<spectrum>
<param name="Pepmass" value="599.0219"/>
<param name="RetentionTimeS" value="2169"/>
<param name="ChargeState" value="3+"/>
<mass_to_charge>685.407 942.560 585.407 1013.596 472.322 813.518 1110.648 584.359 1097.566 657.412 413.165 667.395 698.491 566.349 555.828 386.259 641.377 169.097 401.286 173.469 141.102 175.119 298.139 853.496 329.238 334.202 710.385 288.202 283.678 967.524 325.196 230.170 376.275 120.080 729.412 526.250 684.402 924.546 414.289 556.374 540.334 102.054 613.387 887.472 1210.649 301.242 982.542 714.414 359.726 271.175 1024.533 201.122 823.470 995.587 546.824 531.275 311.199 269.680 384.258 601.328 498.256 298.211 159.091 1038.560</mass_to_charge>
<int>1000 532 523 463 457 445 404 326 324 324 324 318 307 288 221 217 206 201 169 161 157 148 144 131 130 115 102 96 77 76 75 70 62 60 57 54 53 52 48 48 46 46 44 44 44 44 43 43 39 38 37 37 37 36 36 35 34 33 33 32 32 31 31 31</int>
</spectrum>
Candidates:
  [+229.1629]-VGPTTPAEDLLALLR	99%
Mods: a TMT 6/10/11-plex tag on the N-terminus; Calculated mass: 1794.0454 Da; Mass error: -0.8 ppm; Matched intensity: 83%; Bond coverage: 13 of 14; Source protein: Phospho-2-dehydro-3-deoxyheptonate aldolase (CTHT_0058840, G0SCY7); Protein positions: 307-321
Identified fragments: {"Imm-E": 102.05, "int(PA-CO)": 141.10, "int(PA)": 169.10, "y1": 175.12, "whole tag": 230.17, "y2-NH3": 271.18, "y2": 288.20, "int(PAE)": 298.14, "int(LLA)": 298.21, "a1": 301.24, "b1": 329.24, "y3-NH3": 384.26, "b2": 386.26, "y3": 401.29, "int(PAED)": 413.17, "y4": 472.32, "int(PAEDL)": 526.25, "y10-H2O²⁺": 546.82, "y10²⁺": 555.83, "b4-H2O": 566.35, "b4": 584.36, "y5": 585.41, "a5": 657.41, "b5-H2O": 667.40, "b5": 685.41, "y6": 698.49, "y7": 813.52, "b7": 853.50, "y8-H2O": 924.55, "y8": 942.56, "b8": 982.54, "y9-H2O": 995.59, "y9": 1013.60, "b9": 1097.57, "y10": 1110.65, "b10": 1210.65}

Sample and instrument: The sample was prepared from Thermochaetoides thermophila. The protein sample was treated with trypsin for digestion. Mass spectrometer: Q Exactive Plus. Fragmentation method: HCD.